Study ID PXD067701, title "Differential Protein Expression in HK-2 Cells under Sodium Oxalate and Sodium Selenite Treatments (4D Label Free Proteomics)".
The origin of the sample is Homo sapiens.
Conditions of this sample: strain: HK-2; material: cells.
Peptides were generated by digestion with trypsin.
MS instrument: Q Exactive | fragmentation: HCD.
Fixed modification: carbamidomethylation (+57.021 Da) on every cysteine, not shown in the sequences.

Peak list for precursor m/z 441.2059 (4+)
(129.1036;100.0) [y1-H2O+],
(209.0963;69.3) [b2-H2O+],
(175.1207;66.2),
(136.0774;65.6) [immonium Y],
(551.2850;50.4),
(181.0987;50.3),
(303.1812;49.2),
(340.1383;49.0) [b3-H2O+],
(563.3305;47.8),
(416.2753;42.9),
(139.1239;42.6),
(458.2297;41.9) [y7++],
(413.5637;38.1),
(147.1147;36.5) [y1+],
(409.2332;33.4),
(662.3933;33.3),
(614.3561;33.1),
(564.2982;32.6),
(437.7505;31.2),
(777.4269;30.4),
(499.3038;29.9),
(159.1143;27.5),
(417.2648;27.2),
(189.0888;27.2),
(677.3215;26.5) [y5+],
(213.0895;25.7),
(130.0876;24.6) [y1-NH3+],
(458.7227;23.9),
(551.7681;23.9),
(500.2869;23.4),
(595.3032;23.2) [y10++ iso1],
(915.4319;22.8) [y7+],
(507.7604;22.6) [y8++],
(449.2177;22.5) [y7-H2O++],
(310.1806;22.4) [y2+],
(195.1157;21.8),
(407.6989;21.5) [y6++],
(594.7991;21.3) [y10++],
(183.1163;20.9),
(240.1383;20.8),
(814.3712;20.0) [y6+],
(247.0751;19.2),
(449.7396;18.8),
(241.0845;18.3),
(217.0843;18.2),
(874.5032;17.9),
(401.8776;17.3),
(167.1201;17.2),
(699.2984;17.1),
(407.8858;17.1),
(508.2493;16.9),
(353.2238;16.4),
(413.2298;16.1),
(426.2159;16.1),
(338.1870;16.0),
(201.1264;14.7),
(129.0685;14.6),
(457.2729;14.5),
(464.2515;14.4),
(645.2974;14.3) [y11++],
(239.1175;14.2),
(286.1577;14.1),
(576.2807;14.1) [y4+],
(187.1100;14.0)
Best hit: EPMDTSSVTHTEHYK
Assignment confidence: very strong
Could also be: none found
Molecular formula: C74H112N20O28S
Mass error: +15.3 ppm
Matched intensity: 34%
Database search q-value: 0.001
Neutral mass: 1760.794 Da
Residues whose order the peaks leave open: E1-D4, E12-H13